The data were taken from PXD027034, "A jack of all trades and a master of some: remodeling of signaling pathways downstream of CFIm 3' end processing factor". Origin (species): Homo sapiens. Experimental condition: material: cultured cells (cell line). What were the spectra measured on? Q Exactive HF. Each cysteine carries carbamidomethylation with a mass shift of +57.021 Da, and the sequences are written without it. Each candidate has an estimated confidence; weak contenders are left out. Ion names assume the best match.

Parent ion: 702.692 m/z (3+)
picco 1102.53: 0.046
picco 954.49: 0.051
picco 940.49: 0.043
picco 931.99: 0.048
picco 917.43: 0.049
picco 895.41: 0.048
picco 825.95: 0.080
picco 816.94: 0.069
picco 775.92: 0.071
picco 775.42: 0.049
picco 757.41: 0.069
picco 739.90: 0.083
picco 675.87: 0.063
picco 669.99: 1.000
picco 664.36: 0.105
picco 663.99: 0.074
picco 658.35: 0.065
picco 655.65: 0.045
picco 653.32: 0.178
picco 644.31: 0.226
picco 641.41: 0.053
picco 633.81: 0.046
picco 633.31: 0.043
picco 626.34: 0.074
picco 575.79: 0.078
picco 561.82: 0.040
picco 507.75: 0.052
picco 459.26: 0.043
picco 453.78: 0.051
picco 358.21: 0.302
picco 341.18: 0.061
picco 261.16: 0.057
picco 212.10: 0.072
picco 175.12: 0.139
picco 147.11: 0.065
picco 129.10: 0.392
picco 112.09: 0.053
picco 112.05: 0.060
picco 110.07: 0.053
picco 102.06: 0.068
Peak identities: 147.11 y1+, 261.16 y2+, 358.21 y3+, 459.26 y4+, 658.35 y6+, 757.41 y7+, 1102.53 y10+, 641.41 b5+, 129.10 y1-H2O+, 341.18 y3-NH3+, 940.49 y17-H3PO4++, 453.78 b8-H3PO4++, 561.82 b10-H3PO4++, 626.34 b11-H3PO4++, 675.87 b12-H3PO4++, 739.90 b13-H3PO4++, 775.42 b14-H3PO4++, 825.95 b15-H3PO4++, 102.06 imm(E), 112.09 imm(R-NH3), 775.92 b14-H3PO4++ isotope
Candidate sequences:
1) KVERKPS[Phospho]VSEEVQATPNK	90%
2) KVERKPSVS[Phospho]EEVQATPNK	5%
Localization is not certain.
Mods: phosphorylation on S7
Bonds covered: 8 of 17
Protein: G patch domain-containing protein 8 (GPATCH8, Q9UKJ3)
Residues: 1101-1118
Organism: Homo sapiens
Neutral mass: 2105.054 Da
Order taken from the database: K1-K5, P6-V8, S9-E11, Q13-A14